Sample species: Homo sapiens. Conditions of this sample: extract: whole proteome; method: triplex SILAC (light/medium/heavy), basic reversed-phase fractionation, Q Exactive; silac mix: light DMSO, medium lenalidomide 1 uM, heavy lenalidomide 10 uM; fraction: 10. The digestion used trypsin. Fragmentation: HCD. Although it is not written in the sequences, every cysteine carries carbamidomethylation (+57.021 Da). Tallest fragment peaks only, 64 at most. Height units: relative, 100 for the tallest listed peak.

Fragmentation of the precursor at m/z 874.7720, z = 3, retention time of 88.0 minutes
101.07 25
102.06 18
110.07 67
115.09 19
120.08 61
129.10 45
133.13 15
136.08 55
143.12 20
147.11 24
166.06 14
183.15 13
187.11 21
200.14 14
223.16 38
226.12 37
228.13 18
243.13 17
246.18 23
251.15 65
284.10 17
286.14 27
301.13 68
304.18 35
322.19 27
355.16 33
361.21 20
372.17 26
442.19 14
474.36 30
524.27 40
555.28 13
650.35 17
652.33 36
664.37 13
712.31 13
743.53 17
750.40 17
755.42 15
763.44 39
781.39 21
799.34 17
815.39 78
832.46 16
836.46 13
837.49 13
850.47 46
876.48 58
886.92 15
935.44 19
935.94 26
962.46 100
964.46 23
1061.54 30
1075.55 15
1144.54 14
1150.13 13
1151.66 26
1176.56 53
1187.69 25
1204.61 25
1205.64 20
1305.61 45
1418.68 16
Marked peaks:
  147.11 y1 +K
  246.18 y2 +V
  361.21 y3 +D
  524.27 y4 +Y
  652.33 y5 +Q
  815.39 y6 +Y
  962.46 y7 +F
  1061.54 y8 +V
  1176.56 y9 +D
  1305.61 y10 +E
  1418.68 y11 +L
  886.92 y14²⁺ +PQE
  650.35 b6
  763.44 b7 +L
  850.47 b8 +S
  1204.61 b11 +PQE
  781.39 b14²⁺ +LED
  129.10 y1-H2O
  832.46 b8-H2O
  226.12 PQ internal
  243.13 EL internal
  355.16 PQE internal
  442.19 SPQE internal
  712.31 PQELED internal
  101.07 Q immonium
  102.06 E immonium
  120.08 F immonium
  136.08 Y immonium
ID: VKSTAYLSPQELEDVFYQYDVK [0.99]
PTMs: none
Mass error: +1.6 ppm
Explained intensity: 52%
Precursor neutral mass: 2621.294 Da
Order taken from the database: V1-Y6, P9-E11